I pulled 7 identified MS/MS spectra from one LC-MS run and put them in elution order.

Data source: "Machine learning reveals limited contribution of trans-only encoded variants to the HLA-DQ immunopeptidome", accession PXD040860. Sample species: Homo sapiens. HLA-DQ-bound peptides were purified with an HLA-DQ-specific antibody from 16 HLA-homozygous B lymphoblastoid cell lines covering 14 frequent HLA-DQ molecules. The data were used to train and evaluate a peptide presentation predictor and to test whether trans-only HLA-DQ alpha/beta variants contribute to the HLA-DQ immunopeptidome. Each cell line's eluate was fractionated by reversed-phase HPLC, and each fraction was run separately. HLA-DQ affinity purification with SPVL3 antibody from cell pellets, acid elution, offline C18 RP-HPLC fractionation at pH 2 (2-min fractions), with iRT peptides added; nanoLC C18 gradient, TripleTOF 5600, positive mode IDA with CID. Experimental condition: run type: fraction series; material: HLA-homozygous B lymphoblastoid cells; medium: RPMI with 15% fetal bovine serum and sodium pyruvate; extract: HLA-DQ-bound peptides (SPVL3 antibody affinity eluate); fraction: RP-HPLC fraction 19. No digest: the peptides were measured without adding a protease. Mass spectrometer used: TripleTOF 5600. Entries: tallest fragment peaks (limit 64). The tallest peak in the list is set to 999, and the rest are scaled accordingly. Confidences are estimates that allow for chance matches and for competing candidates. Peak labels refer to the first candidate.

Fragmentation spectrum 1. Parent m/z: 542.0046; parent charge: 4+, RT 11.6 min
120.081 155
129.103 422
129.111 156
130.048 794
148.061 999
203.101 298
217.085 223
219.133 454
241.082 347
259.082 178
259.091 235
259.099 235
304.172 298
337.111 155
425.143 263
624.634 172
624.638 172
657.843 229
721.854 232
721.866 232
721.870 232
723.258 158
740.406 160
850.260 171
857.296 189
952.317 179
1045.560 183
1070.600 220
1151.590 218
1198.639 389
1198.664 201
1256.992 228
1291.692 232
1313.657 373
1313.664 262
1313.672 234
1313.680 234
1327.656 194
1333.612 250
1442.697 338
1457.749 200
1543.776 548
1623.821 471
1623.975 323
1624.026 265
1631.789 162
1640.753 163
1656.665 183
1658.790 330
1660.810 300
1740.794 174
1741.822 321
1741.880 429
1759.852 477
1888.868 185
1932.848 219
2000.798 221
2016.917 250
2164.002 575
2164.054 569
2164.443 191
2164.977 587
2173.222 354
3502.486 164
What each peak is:
| m/z | ion |
|---|---|
| 148.061 | y1 |
| 723.258 | y6 |
| 129.103 | b2(2+) |
| 1070.600 | b9 |
| 1198.664 | b10 |
| 1313.680 | b11 |
| 721.866 | b12(2+) |
| 1543.776 | b13 |
| 1658.790 | b14 |
| 1759.852 | b15 |
| 1888.868 | b16 |
| 130.048 | y1-18 |
| 259.091 | y2-18 |
| 1741.822 | b15-18 |
| 2164.977 | prec |
| 120.081 | Imm-F |
Peptide call: KKSLLSHEFQDETDTEEE
Confidence: near certain

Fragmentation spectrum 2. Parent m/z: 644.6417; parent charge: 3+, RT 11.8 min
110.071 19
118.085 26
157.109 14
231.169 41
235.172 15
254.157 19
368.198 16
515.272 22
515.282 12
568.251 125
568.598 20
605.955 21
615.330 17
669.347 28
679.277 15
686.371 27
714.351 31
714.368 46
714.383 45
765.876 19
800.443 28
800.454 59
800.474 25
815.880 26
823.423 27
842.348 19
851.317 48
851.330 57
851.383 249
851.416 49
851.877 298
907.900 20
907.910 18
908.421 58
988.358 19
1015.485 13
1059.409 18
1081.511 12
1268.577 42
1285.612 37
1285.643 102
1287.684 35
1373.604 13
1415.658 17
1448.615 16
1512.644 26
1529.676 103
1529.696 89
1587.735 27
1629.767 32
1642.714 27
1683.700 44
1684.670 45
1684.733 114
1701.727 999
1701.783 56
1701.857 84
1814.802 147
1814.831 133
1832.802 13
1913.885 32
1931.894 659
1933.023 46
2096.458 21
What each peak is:
| m/z | ion |
|---|---|
| 118.085 | y1 |
| 231.169 | y2 |
| 254.157 | b2 |
| 368.198 | b4 |
| 515.272 | b5 |
| 714.368 | b7 |
| 851.416 | b8 |
| 1285.612 | b11 |
| 1529.696 | b13 |
| 1701.727 | b15 |
| 851.383 | b15(2+) |
| 1814.831 | b16 |
| 907.910 | b16(2+) |
| 1268.577 | b11-17 |
| 1512.644 | b13-17 |
| 1683.700 | b15-18 |
| 1684.733 | b15-17 |
| 686.371 | a7 |
| 823.423 | a8 |
| 1931.894 | prec |
| 110.071 | Imm-H |
| 851.877 | b15(2+) M+1 |
Peptide call: RPGGFQAHYRDEDGDLV
Confidence: near certain

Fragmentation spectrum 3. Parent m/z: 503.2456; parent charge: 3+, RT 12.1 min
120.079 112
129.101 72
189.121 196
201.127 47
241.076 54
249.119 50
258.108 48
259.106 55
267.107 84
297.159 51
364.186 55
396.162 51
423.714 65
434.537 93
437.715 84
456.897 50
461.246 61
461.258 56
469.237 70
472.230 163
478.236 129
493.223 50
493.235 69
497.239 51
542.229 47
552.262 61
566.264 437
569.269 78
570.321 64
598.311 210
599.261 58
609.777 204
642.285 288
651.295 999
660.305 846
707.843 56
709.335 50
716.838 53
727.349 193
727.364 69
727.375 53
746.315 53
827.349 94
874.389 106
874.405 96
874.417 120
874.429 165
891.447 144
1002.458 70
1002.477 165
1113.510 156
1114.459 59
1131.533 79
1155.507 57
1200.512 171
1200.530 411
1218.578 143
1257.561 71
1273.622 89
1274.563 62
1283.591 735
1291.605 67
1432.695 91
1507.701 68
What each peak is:
| m/z | ion |
|---|---|
| 189.121 | y2 |
| 461.246 | b4 |
| 598.311 | b5 |
| 727.349 | b6 |
| 364.186 | b6(2+) |
| 874.417 | b7 |
| 437.715 | b7(2+) |
| 1002.477 | b8 |
| 1131.533 | b9 |
| 566.264 | b9(2+) |
| 1218.578 | b10 |
| 609.777 | b10(2+) |
| 660.305 | b11(2+) |
| 1432.695 | b12 |
| 716.838 | b12(2+) |
| 297.159 | b3-17 |
| 709.335 | b6-18 |
| 493.235 | b8-17(2+) |
| 1113.510 | b9-18 |
| 1200.530 | b10-18 |
| 651.295 | b11-18(2+) |
| 707.843 | b12-18(2+) |
| 497.239 | prec-18(3+) |
| 258.108 | QE internal |
| 267.107 | HE internal |
| 120.079 | Imm-F |
Peptide call: KGQFHEFQESTIG
Confidence: near certain

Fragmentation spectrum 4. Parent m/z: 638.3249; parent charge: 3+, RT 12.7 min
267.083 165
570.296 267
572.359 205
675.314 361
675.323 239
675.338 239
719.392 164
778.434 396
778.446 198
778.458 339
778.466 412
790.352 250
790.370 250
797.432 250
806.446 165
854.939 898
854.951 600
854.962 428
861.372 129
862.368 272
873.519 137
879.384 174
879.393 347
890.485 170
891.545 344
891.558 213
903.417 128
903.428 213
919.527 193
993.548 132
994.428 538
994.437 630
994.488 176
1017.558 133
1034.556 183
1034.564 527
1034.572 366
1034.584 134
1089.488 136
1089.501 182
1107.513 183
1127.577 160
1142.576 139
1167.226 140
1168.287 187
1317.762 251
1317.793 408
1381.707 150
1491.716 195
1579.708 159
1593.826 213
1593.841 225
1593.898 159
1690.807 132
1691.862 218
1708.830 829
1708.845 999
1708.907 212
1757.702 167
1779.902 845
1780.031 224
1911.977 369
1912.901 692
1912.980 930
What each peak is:
| m/z | ion |
|---|---|
| 879.393 | y7 |
| 994.428 | y8 |
| 1107.513 | y9 |
| 572.359 | b5 |
| 806.446 | b7 |
| 919.527 | b8 |
| 1034.564 | b9 |
| 1593.841 | b13 |
| 797.432 | b13(2+) |
| 1708.907 | b14 |
| 854.939 | b14(2+) |
| 1779.902 | b15 |
| 861.372 | y7-18 |
| 862.368 | y7-17 |
| 1089.501 | y9-18 |
| 1691.862 | b14-17 |
| 778.458 | a7 |
| 891.545 | a8 |
Peptide call: VRKTSSFLDQRFQDAD
Confidence: very likely

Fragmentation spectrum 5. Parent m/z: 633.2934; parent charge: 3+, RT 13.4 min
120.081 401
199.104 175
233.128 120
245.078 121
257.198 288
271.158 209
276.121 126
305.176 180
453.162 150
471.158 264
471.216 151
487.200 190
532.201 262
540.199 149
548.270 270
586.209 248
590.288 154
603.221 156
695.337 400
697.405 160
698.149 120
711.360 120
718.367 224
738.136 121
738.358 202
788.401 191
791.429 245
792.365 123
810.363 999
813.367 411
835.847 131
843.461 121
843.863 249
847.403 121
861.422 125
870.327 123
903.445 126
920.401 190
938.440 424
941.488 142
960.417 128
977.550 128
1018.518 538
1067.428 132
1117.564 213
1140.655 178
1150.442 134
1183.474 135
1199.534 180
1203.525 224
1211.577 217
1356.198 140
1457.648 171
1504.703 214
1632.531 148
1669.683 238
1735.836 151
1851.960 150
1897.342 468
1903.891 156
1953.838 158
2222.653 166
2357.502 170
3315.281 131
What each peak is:
| m/z | ion |
|---|---|
| 548.270 | y5 |
| 695.337 | y6 |
| 810.363 | y7 |
| 938.440 | y8 |
| 835.847 | y14(2+) |
| 813.367 | b7 |
| 960.417 | b8 |
| 1203.525 | b10 |
| 792.365 | y7-18 |
| 920.401 | y8-18 |
| 1183.474 | y10-17 |
| 120.081 | Imm-F |
Peptide call: VKPEEDDFQDFQDASK
Confidence: very likely

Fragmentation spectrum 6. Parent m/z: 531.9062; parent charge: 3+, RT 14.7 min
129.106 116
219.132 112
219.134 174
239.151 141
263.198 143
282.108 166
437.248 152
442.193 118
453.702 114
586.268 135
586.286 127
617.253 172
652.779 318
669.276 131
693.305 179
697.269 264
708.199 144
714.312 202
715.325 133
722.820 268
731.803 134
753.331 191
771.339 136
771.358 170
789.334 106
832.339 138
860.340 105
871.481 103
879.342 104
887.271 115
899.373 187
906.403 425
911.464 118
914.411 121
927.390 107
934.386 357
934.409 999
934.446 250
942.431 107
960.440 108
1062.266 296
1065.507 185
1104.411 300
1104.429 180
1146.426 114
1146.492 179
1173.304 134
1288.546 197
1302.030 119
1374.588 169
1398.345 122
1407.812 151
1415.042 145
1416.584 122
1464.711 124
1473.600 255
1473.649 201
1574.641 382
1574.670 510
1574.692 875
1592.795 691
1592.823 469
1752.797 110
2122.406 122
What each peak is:
| m/z | ion |
|---|---|
| 219.134 | y2 |
| 714.312 | b6 |
| 771.339 | b7 |
| 934.409 | b8 |
| 1146.492 | b10 |
| 617.253 | b11(2+) |
| 652.779 | b12(2+) |
| 731.803 | b14(2+) |
| 753.331 | b7-18 |
| 722.820 | b14-18(2+) |
| 906.403 | a8 |
| 442.193 | PDSAA internal |
Peptide call: YQGHVEGYPDSAASL
Confidence: very likely

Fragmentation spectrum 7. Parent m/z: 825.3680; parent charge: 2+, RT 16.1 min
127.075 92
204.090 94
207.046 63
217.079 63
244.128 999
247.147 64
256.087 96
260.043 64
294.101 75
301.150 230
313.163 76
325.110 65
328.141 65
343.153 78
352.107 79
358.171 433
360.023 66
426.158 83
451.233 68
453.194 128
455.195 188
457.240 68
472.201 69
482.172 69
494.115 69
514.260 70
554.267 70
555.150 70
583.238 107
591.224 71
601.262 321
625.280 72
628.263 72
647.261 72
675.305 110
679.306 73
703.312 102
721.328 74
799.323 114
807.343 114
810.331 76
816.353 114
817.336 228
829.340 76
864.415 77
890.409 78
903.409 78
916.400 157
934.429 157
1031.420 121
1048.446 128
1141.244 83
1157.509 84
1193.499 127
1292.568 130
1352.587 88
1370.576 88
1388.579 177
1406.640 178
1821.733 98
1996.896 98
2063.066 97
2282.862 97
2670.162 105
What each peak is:
| m/z | ion |
|---|---|
| 244.128 | y2 |
| 301.150 | y3 |
| 358.171 | y4 |
| 457.240 | y5 |
| 514.260 | y6 |
| 934.429 | b9 |
| 1193.499 | b12 |
| 1292.568 | b13 |
| 583.238 | b6-18 |
| 817.336 | b8-18 |
| 916.400 | b9-18 |
| 1031.420 | b10-18 |
| 1388.579 | b15-18 |
| 816.353 | prec-18(2+) |
Peptide call: PEGSETSFVDSGVGGPQ
Confidence: very likely